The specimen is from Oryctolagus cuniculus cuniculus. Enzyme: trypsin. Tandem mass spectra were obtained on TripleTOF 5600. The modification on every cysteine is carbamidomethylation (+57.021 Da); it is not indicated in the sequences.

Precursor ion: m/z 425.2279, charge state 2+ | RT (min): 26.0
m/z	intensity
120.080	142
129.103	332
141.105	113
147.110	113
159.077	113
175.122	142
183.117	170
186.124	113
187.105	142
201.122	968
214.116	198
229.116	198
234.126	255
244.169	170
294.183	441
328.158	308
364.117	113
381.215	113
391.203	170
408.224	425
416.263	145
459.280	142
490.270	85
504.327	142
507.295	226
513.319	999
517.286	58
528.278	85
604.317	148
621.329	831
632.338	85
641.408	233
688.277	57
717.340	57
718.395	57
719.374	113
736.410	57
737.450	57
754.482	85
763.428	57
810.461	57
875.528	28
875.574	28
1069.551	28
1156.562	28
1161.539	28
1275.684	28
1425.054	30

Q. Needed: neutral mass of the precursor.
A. The m/z less the proton mass (1.00728), all multiplied by 2, is 848.441 Da.

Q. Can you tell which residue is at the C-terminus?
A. It is lysine (K).

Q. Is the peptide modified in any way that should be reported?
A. Negative.

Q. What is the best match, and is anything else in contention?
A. DLNVNFK (99%)

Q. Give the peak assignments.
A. a2 201.122; y5 621.329; y2 294.183; y3 408.224; y1-H2O 129.103; int NVN 328.158; y4 507.295; int NV 214.116; b2 229.116; y3-NH3 391.203; y5-NH3 604.317; Imm-F 120.080; y1 147.110; int NV-CO 186.124; y4-NH3 490.270

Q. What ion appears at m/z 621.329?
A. The identity of the m/z 621.329 peak is y5: the last 5 residues (NVNFK), charge 1+.

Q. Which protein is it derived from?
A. ABC transporter domain-containing protein (G1TMV8), residues 93 to 99 (shared; other genes: 2).

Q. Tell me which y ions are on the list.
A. y1, y2, y3, y4 and y5.

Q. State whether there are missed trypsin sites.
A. None.